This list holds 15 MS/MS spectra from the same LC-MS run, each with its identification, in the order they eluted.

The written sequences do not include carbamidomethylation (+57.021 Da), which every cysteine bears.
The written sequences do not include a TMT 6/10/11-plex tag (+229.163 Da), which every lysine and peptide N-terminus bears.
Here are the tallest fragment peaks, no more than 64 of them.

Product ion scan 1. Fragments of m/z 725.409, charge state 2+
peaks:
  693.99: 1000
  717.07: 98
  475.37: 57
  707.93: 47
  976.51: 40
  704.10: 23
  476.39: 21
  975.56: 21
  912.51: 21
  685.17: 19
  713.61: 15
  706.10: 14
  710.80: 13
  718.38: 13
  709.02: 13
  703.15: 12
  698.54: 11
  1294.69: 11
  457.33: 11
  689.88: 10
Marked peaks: y2 = 475.37, y7-NH3 = 976.51, y2 iso1 = 476.39
Rank 1: VQAGQM[+15.9949]DVK [probable]

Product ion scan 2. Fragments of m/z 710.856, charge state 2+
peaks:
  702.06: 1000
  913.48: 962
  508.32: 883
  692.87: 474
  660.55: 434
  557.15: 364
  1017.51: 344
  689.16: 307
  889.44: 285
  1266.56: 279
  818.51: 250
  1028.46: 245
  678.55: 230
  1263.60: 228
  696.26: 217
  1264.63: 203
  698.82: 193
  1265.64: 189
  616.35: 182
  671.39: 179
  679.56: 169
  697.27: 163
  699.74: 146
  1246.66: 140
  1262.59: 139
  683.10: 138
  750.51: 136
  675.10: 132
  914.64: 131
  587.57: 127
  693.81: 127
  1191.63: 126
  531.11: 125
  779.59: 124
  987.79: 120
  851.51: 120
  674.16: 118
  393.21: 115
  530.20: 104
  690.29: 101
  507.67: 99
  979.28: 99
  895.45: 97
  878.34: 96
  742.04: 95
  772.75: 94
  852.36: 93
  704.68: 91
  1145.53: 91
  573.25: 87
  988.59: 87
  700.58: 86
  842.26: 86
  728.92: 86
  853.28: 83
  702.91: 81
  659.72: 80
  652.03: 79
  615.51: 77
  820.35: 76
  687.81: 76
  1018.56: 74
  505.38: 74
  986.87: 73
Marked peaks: y6 = 750.51, y7 = 913.48, y8 = 1028.46, b1 = 393.21, b2 = 508.32, b3 = 671.39, b4 = 818.51, b5 = 889.44, b6 = 1017.51, b7 = 1145.53, b8 = 1246.66, y7-H2O = 895.45, parent-H2O 2+ = 702.06, y7 iso1 = 914.64, b6 iso1 = 1018.56
Rank 1: YDYFAQQTR [secure]

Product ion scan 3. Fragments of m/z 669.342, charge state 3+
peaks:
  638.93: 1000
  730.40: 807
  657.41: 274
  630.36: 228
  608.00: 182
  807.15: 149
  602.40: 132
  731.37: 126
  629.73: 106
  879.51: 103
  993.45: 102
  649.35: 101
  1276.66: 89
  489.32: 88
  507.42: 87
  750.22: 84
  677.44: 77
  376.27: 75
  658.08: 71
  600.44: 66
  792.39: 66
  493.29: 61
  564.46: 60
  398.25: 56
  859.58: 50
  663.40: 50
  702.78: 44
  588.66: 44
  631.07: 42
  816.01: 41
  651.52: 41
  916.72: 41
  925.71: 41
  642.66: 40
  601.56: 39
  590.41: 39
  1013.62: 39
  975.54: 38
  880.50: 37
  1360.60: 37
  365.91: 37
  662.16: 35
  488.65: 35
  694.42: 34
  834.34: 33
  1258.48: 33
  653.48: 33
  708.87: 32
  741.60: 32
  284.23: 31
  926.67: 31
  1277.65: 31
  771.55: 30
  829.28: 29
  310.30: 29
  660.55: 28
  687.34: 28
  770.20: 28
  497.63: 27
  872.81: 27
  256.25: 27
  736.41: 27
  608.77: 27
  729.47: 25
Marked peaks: y3 = 376.27, y6 = 677.44, y7 = 792.39, y8 = 879.51, y9 = 993.45, y11 = 1276.66, y11 2+ = 638.93, y12 2+ = 702.78, b4 = 602.40, b5 = 730.40, b7 = 1013.62, b7 2+ = 507.42, b8 2+ = 564.46, b9 2+ = 608.00, b11 2+ = 708.87, b13 2+ = 816.01, y9-H2O = 975.54, y11-H2O 2+ = 629.73, b13-H2O 2+ = 807.15, y4 or b3 = 489.32, b5 iso1 = 731.37, y8 iso1 = 880.50, y11 iso1 = 1277.65
Rank 1: TGTLQPWNSDSTLNSR [secure]

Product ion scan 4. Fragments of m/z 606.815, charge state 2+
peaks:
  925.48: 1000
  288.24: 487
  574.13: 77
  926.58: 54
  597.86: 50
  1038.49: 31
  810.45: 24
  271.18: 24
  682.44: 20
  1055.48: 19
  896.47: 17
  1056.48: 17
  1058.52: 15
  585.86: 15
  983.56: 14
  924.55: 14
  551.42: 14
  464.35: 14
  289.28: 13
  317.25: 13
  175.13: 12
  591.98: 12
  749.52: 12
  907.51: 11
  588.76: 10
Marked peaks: y1 = 175.13, y2 = 288.24, b1 = 317.25, b2 = 464.35, b4 = 682.44, b5 = 810.45, b6 = 925.48, b7 = 1038.49, y2-NH3 = 271.18, b6-H2O = 907.51, parent-H2O 2+ = 597.86, b6 iso1 = 926.58
Rank 1: SFSMQDLR [secure]

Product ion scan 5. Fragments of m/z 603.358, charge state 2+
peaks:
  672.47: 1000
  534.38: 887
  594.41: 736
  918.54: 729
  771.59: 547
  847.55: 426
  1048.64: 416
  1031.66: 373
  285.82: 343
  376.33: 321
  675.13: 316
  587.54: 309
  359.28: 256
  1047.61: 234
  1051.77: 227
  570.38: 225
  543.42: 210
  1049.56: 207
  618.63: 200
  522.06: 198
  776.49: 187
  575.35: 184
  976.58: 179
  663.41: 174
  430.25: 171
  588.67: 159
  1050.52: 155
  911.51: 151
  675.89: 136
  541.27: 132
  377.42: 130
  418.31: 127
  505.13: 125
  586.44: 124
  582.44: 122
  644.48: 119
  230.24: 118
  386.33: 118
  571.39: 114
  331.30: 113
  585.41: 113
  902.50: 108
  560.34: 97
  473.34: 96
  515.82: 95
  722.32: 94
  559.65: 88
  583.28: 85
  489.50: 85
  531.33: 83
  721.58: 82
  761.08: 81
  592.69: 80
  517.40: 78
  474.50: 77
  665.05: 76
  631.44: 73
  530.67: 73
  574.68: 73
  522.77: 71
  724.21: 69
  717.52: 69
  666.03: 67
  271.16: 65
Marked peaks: y4 = 534.38, y5 = 663.41, y6 = 776.49, y7 = 847.55, b1 = 359.28, b2 = 430.25, b3 = 543.42, b4 = 672.47, b5 = 771.59, b6 = 918.54, b7 = 1031.66, y2-NH3 = 271.16, y3-NH3 = 418.31, y4-NH3 = 517.40, a1 = 331.30, parent-H2O 2+ = 594.41
Rank 1: EAIEVFIR [secure]

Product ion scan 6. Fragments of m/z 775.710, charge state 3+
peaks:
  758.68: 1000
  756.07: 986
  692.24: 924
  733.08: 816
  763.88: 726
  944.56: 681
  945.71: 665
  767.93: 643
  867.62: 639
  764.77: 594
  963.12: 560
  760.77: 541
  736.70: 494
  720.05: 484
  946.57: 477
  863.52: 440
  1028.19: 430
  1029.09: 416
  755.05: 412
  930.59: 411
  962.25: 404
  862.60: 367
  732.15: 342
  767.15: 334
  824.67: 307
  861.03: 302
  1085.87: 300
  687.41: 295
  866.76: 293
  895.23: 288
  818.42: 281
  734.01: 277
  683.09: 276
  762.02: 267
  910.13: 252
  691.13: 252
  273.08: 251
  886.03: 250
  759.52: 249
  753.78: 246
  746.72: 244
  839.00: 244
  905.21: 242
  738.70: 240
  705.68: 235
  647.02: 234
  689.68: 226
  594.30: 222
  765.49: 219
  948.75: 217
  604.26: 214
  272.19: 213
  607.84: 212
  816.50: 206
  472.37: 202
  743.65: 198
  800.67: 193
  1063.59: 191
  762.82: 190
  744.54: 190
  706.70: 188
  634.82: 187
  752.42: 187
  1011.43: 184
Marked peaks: y2 = 272.19, y7 = 862.60, b4 = 687.41, b5 = 816.50, b6 = 944.56, b14 2+ = 962.25
Rank 1: CLALEQPFQFSQEDMPR [probable]

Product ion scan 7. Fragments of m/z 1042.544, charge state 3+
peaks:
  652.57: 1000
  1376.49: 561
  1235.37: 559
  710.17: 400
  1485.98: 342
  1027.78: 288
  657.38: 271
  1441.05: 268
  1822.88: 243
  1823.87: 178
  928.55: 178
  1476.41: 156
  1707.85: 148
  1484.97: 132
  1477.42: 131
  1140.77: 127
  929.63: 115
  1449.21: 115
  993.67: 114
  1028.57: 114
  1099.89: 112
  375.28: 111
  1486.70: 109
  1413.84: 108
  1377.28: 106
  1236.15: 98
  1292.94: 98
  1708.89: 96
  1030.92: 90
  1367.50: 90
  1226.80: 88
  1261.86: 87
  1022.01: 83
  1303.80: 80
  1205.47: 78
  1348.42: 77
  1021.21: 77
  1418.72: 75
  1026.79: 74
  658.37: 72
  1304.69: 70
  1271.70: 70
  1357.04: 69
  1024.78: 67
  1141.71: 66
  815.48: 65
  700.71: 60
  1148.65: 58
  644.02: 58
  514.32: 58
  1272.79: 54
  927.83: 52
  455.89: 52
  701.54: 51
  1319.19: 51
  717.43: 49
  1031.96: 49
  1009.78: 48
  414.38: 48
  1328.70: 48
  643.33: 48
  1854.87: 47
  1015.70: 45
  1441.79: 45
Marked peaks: y3 = 375.28, y6 = 717.43, y10 = 1303.80, y10 2+ = 652.57, y11 = 1418.72, y11 2+ = 710.17, y15 = 1854.87, y15 2+ = 927.83, y16 2+ = 993.67, y18 2+ = 1099.89, y21 2+ = 1235.37, y22 2+ = 1292.94, y23 2+ = 1357.04, b2 = 414.38, b4 = 657.38, b6 = 815.48, b7 = 928.55, b8 = 1027.78, b9 = 1140.77, b10 = 1271.70, b11 = 1328.70, b14 = 1707.85, b15 = 1822.88, b18 2+ = 1026.79, b19 2+ = 1205.47, b20 2+ = 1261.86, b22 2+ = 1376.49, b23 2+ = 1441.05, b24 2+ = 1476.41, b22-H2O 2+ = 1367.50, b4 iso1 = 658.37, b7 iso1 = 929.63, b9 iso1 = 1141.71, b10 iso1 = 1272.79, y10 iso1 = 1304.69, b14 iso1 = 1708.89, b15 iso1 = 1823.87
Rank 1: AIQDGTIVLMGTYDDGATKLNDEAR [secure]

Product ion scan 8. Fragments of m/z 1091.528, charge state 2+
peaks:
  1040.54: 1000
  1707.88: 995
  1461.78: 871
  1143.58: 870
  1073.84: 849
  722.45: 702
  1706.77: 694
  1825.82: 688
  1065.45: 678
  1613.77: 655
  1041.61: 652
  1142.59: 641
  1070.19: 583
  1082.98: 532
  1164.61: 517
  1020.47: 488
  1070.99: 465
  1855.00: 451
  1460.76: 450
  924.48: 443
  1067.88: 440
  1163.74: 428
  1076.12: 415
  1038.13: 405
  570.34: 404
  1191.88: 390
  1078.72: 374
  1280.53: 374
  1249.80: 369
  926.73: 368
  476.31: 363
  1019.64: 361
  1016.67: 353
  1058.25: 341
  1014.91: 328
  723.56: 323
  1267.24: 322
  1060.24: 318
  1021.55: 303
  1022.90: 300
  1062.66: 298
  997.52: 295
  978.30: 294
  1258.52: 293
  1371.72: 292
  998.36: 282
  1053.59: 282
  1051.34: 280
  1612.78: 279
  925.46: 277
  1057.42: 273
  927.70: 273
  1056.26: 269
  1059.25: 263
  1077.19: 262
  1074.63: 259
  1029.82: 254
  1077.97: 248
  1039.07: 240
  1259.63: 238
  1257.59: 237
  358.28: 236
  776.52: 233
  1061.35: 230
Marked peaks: y3 = 722.45, y5 = 924.48, y7 = 1142.59, y8 = 1257.59, y11 = 1612.78, b1 = 358.28, b3 = 570.34, b7 = 1040.54, b9 = 1258.52, b11 = 1460.76, y3 iso1 = 723.56, y5 iso1 = 925.46, b7 iso1 = 1041.61, b9 iso1 = 1259.63
Rank 1: QPDELLDSMSDWCK [probable]

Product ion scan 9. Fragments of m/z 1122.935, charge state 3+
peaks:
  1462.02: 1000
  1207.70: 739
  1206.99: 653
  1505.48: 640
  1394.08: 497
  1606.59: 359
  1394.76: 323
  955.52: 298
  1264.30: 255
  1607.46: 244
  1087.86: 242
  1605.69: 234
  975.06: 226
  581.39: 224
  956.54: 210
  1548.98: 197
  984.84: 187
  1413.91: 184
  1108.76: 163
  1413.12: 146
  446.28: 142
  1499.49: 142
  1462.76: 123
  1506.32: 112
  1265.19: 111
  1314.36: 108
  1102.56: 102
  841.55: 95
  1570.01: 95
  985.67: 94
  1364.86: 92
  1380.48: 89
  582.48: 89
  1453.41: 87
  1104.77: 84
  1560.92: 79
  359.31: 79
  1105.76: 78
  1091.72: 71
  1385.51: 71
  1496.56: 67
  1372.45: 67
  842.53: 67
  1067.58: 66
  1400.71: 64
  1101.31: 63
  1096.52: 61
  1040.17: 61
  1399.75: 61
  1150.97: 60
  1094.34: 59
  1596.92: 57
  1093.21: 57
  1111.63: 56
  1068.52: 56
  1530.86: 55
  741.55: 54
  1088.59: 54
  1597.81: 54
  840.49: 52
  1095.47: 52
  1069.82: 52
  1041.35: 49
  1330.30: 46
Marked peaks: y5 = 581.39, y7 = 841.55, y9 = 1067.58, y17 2+ = 984.84, y21 2+ = 1206.99, y22 2+ = 1264.30, y25 2+ = 1413.12, b1 = 359.31, b2 = 446.28, b5 = 741.55, b6 = 840.49, b7 = 955.52, b11 = 1399.75, b18 2+ = 1094.34, b19 2+ = 1150.97, b23 2+ = 1394.08, b27 2+ = 1596.92, y5 iso1 = 582.48, y7 iso1 = 842.53, b7 iso1 = 956.54, y9 iso1 = 1068.52, b11 iso1 = 1400.71
Rank 1: ESPPTVDSTQQPNPLPLRLPEMEPLVPR [probable]

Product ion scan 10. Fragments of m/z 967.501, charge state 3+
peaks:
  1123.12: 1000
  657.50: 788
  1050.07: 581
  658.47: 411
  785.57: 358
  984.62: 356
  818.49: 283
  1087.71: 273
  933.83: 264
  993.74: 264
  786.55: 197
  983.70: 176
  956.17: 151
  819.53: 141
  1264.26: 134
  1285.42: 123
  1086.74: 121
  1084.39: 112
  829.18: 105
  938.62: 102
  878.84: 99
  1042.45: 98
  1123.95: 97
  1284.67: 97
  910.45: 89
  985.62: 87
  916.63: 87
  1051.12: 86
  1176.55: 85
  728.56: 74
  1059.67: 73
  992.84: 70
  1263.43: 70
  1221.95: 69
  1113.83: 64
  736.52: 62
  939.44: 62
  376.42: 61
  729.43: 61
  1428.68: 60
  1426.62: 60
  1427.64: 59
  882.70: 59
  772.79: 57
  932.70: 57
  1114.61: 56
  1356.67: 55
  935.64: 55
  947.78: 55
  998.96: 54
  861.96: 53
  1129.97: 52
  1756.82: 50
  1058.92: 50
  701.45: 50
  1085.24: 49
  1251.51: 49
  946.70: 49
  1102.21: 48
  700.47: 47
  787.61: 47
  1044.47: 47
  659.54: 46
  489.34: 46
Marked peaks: y1 = 376.42, y2 = 489.34, y4 = 657.50, y5 = 728.56, y6 = 785.57, y7 = 916.63, y17 2+ = 993.74, y18 2+ = 1042.45, b5 = 818.49, b7 = 1044.47, b13 2+ = 829.18, b14 2+ = 878.84, b22 2+ = 1263.43, b11-H2O = 1426.62, b15-H2O 2+ = 933.83, y4 iso1 = 658.47, b5 iso1 = 819.53
Rank 1: MEEAQPEMGPDVLVQTMGAPALK [probable]

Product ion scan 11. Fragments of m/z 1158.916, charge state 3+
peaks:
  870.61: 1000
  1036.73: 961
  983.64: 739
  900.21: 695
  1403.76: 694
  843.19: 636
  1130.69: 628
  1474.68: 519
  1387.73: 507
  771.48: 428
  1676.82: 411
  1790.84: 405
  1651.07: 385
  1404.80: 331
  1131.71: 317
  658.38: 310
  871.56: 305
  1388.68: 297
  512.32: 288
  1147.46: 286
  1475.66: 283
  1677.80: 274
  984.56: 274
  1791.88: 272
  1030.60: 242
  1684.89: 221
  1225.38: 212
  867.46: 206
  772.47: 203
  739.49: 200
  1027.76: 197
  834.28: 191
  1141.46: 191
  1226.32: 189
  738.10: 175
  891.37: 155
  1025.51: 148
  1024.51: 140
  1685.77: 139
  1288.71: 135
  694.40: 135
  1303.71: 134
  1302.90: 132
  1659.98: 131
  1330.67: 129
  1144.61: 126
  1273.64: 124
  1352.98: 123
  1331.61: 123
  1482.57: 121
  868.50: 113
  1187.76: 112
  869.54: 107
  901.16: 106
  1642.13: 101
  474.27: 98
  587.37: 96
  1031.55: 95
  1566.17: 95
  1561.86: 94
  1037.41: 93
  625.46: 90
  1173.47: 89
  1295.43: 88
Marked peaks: y4 = 512.32, y5 = 625.46, y6 = 739.49, y7 = 867.46, y8 = 1030.60, y10 = 1273.64, y11 = 1330.67, y12 = 1387.73, y12 2+ = 694.40, y13 = 1474.68, y13 2+ = 738.10, y15 = 1684.89, y15 2+ = 843.19, y16 2+ = 900.21, y19 2+ = 1036.73, y21 2+ = 1144.61, y22 2+ = 1173.47, y25 2+ = 1352.98, y29 2+ = 1566.17, b2 = 474.27, b3 = 587.37, b4 = 658.38, b5 = 771.48, b6 = 870.61, b7 = 983.64, b8 = 1130.69, b9 = 1187.76, b10 = 1288.71, b11 = 1403.76, b13 = 1561.86, b14 = 1676.82, b15 = 1790.84, b26 2+ = 1482.57, b29 2+ = 1651.07, b5 iso1 = 772.47, y7 iso1 = 868.50, b6 iso1 = 871.56, b7 iso1 = 984.56, y8 iso1 = 1031.55, b8 iso1 = 1131.71, y11 iso1 = 1331.61, y12 iso1 = 1388.68, b11 iso1 = 1404.80, y13 iso1 = 1475.66, b14 iso1 = 1677.80, y15 iso1 = 1685.77, b15 iso1 = 1791.88
Rank 1: DEIALVLFGTDGTDNPLSGGDQYQNITVHR [secure]

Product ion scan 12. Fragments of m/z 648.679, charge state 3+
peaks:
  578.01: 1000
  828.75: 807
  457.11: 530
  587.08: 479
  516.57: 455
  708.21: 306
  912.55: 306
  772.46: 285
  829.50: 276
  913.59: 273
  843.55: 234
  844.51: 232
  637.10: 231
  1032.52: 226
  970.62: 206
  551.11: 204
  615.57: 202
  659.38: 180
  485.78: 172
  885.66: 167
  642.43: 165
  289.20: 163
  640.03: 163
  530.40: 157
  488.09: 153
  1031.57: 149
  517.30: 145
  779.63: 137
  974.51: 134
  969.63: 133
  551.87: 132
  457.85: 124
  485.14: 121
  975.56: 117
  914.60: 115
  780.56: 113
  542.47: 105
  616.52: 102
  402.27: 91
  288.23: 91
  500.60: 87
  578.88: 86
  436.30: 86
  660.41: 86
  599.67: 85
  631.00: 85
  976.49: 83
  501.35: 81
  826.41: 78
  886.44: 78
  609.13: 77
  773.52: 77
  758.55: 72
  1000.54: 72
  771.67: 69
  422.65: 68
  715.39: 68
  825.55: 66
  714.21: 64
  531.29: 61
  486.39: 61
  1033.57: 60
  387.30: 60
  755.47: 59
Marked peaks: y2 = 289.20, y3 = 402.27, y4 = 530.40, y5 = 659.38, y6 = 772.46, y7 = 843.55, y13 2+ = 715.39, b6 = 758.55, b8 = 1000.54, b10 2+ = 587.08, b12 2+ = 708.21, b14 2+ = 828.75, b15 2+ = 885.66, y6-NH3 = 755.47, y7-H2O = 825.55, y7-NH3 = 826.41, b9-H2O 2+ = 542.47, b10-H2O 2+ = 578.01, y4 iso1 = 531.29, y5 iso1 = 660.41, y6 iso1 = 773.52
Rank 1: ADVGDALETALEQLNR [probable]

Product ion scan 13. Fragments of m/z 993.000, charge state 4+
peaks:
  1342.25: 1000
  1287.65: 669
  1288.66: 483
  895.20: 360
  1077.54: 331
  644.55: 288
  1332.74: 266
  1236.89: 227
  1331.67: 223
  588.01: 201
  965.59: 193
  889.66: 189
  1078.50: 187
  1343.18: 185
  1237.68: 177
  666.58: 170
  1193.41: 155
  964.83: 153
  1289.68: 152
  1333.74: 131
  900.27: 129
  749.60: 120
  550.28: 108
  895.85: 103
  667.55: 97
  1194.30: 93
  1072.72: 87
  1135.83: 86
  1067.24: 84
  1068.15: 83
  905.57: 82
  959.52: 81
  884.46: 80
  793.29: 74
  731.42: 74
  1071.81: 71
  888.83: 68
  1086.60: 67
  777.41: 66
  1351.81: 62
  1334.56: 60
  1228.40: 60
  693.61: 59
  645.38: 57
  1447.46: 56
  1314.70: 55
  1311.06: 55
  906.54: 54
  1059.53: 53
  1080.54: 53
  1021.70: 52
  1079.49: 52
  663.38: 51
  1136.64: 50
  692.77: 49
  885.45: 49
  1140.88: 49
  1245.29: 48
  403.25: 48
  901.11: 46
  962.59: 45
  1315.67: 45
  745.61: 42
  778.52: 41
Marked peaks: y3 = 403.25, y4 = 550.28, y5 = 663.38, y6 = 777.41, y11 = 1331.67, y11 2+ = 666.58, y13 2+ = 745.61, y16 2+ = 900.27, y17 2+ = 964.83, y19 2+ = 1071.81, y20 2+ = 1135.83, y21 2+ = 1193.41, y22 2+ = 1236.89, b4 = 731.42, b7 = 962.59, b8 = 1077.54, b9 2+ = 588.01, b10 = 1287.65, b10 2+ = 644.55, b12 2+ = 749.60, b17 2+ = 1021.70, y11-NH3 = 1314.70, y24-H2O 2+ = 1332.74, b8-H2O = 1059.53, y7 or b6 = 905.57, y6 iso1 = 778.52, b8 iso1 = 1078.50, b10 iso1 = 1288.66, y11-NH3 iso1 = 1315.67
Rank 1: QMLESSGDPLPLSDQDVEPVLSAPESLQNLFNNR [secure]

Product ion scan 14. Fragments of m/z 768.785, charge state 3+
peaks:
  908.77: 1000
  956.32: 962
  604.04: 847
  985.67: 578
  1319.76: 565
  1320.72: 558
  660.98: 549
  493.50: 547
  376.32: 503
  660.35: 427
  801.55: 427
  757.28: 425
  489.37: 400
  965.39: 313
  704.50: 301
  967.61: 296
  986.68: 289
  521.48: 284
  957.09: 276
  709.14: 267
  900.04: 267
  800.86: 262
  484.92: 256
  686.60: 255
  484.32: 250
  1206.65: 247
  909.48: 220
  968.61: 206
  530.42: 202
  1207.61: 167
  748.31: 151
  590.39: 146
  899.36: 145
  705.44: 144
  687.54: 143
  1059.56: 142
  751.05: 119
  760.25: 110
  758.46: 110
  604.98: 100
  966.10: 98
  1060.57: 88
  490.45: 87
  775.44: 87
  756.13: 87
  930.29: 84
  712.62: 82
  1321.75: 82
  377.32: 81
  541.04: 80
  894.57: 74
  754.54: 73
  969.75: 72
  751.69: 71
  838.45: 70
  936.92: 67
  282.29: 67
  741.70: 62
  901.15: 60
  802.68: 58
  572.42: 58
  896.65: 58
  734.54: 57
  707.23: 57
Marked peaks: y1 = 376.32, y2 = 489.37, y3 = 590.39, y4 = 704.50, y5 = 775.44, y7 = 985.67, y7 2+ = 493.50, b6 = 896.65, b7 = 1059.56, b8 = 1206.65, b8 2+ = 604.04, b9 = 1319.76, b9 2+ = 660.35, b10 2+ = 709.14, b12 2+ = 800.86, b14 2+ = 908.77, b15 2+ = 965.39, y3-H2O = 572.42, y7-H2O = 967.61, y8-H2O 2+ = 541.04, b15-H2O 2+ = 956.32, y1 iso1 = 377.32, y2 iso1 = 490.45, y4 iso1 = 705.44, y7 iso1 = 986.68, b7 iso1 = 1060.57, b8 iso1 = 1207.61, b9 iso1 = 1320.72
Rank 1: LGFFTTYFLPLANTLK [secure]

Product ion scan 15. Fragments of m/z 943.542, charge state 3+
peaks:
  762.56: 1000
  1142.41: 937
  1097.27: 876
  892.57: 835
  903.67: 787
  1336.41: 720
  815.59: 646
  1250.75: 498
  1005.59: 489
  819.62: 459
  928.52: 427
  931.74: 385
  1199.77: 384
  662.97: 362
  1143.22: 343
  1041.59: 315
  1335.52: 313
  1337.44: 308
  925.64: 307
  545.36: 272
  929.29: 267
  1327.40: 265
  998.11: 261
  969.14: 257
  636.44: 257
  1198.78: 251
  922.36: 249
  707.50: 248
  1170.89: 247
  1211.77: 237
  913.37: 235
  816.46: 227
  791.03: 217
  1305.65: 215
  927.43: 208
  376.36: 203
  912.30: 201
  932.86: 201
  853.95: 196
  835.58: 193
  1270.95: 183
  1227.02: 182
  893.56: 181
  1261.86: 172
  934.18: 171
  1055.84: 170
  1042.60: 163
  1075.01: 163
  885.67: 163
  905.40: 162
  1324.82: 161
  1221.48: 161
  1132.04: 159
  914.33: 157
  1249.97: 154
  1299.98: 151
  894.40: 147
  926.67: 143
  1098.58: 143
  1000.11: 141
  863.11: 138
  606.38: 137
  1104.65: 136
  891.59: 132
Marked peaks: y1 = 376.36, y3 = 636.44, y4 = 707.50, y5 = 835.58, y6 = 892.57, y7 = 1005.59, y8 = 1104.65, y11 = 1305.65, b7 = 815.59, b8 = 928.52, b9 = 1041.59, b10 = 1098.58, b11 = 1211.77, b12 = 1324.82, b12 2+ = 662.97, b14 2+ = 762.56, b15 2+ = 791.03, b16 2+ = 819.62, b17 2+ = 863.11, b19 2+ = 969.14, b22 2+ = 1097.27, b18-H2O 2+ = 903.67, b7 iso1 = 816.46, y6 iso1 = 893.56, b9 iso1 = 1042.60
Rank 1: AAAAGMLLLGLLQAGGSVLGQAMEK [secure]

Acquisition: The sample derives from Homo sapiens. Protein digestion was performed with trypsin. Spectra from Orbitrap Fusion Lumos, fragmentation method CID. Fragment m/z values are accurate only to about 0.5.